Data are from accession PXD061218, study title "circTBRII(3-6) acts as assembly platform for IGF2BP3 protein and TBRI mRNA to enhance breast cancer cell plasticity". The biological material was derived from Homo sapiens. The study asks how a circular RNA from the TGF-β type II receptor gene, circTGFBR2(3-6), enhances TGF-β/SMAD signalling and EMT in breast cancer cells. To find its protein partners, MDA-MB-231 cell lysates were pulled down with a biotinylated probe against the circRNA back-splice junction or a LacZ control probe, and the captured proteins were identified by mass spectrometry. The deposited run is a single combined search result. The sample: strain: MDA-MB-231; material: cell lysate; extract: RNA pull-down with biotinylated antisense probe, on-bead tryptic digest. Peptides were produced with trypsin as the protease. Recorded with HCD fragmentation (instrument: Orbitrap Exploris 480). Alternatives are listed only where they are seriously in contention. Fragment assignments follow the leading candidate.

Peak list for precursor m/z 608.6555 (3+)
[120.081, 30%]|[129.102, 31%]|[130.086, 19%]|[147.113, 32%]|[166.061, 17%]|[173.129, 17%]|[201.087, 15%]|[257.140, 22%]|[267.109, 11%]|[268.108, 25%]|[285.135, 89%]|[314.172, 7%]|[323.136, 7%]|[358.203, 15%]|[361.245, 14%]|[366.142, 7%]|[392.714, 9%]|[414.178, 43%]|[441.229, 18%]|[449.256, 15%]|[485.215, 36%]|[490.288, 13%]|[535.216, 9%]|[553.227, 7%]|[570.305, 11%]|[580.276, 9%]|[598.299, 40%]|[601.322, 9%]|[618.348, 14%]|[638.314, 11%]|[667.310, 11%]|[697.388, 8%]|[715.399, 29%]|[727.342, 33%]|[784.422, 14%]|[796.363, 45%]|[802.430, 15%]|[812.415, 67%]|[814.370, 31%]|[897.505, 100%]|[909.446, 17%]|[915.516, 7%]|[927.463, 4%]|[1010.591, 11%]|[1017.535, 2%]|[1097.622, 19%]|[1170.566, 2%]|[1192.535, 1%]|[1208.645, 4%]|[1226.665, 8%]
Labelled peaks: 147.113 (y1), 361.245 (y3), 490.288 (y4), 618.348 (y5), 715.399 (y6), 358.203 (y6^2), 784.422 (y7), 392.714 (y7^2), 897.505 (y8), 449.256 (y8^2), 1010.591 (y9), 1097.622 (y10), 1226.665 (y11), 285.135 (b2), 414.178 (b3), 485.215 (b4), 598.299 (b5), 727.342 (b6), 814.370 (b7), 927.463 (b8), 129.102 (y1-H2O), 130.086 (y1-NH3), 601.322 (y5-NH3), 697.388 (y6-H2O), 1208.645 (y11-H2O), 796.363 (b7-H2O), 909.446 (b8-H2O), 257.140 (a2), 570.305 (a5), 201.087 (internal EA), 267.109 (internal HE), 314.172 (internal EAL), 120.081 (immonium F)
Best match: FHEALESILS[Dehydrated]PQETLK (90%)
Modified residues: dehydration on S10
Elemental formula: C83H130N20O26
Calculated monoisotopic mass: 1822.9465 Da
Error: -1.0 ppm
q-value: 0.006
Protein: Mitochondrial genome maintenance exonuclease 1 (MGME1, Q9BQP7)
Protein positions: 179-194
Species: Homo sapiens
Stretches of unproven order: F1-H2, T14-L15